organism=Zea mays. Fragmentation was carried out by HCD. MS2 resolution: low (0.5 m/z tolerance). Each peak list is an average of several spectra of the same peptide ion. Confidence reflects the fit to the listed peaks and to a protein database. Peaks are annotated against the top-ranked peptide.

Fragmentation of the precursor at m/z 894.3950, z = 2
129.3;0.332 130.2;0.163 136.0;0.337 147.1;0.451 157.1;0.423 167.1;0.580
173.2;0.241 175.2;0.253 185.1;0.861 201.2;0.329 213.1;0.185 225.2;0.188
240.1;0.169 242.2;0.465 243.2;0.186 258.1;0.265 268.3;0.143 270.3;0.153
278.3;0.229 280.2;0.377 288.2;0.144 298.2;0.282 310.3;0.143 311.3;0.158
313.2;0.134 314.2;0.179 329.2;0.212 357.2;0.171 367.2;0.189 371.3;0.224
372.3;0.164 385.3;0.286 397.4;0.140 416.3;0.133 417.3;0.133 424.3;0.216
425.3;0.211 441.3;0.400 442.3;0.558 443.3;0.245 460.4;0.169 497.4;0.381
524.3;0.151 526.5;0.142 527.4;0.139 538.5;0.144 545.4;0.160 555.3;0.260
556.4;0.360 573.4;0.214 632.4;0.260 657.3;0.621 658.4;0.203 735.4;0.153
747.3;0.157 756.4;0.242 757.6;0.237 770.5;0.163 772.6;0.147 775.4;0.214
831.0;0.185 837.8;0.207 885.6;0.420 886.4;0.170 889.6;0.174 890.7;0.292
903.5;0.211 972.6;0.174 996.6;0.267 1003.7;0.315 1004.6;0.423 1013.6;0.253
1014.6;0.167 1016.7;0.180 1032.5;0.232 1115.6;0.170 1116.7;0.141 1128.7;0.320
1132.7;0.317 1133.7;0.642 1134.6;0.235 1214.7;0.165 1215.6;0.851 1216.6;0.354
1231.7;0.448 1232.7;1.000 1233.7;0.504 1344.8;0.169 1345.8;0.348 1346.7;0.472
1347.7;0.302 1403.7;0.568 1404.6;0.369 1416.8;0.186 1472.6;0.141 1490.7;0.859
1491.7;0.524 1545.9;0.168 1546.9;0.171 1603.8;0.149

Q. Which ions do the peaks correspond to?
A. {"147.1": "y1", "278.3": "y2", "441.3": "y3", "556.4": "y4", "657.3": "y5", "756.4": "y6", "1013.6": "y8", "1128.7": "y9", "1215.6": "y10", "1346.7": "y11", "1403.7": "y12", "1490.7": "y13", "1603.8": "y14", "185.1": "b2", "298.2": "b3", "385.3": "b4", "442.3": "b5", "573.4": "b6", "775.4": "b8", "903.5": "b9", "1032.5": "b10", "1232.7": "b12", "167.1": "b2-18", "280.2": "b3-18", "367.2": "b4-18", "555.3": "b6-18", "157.1": "a2", "270.3": "a3", "357.2": "a4", "545.4": "a6", "632.4": "a7", "424.3": "b5-18 or y3-17", "136.0": "Imm-Y", "658.4": "y5 13C", "1014.6": "y8 13C", "1216.6": "y10 13C", "1233.7": "b12 13C", "1404.6": "y12 13C", "1491.7": "y13 13C"}

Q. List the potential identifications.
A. PSISGMSDQEVTDYMK
Estimated probability: 99%
Close rivals: none in contention